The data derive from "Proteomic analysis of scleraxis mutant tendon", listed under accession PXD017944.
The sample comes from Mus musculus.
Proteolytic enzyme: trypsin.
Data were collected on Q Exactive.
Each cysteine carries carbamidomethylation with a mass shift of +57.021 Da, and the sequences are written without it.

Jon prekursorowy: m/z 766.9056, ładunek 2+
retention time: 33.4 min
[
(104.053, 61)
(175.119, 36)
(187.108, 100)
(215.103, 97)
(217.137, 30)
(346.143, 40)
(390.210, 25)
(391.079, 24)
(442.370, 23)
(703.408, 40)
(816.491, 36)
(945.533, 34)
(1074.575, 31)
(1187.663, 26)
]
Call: DVMLEELSLLTNR, secure
Mods: none
Share of listed intensity explained: 87%
Backbone bonds with an ion: 8 of 12
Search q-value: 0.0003
Protein: Myozenin-1 (Myoz1, Q9JK37)
Position in protein: 43-55
Neutral mass: 1531.797 Da
Order not fixed by the main ion series: D1-V2, S8-L10, T11-N12
Peak labels:
104.053	Imm-M
175.119	y1
187.108	a2
215.103	b2
346.143	b3
390.210	y3
703.408	y6
816.491	y7
945.533	y8
1074.575	y9
1187.663	y10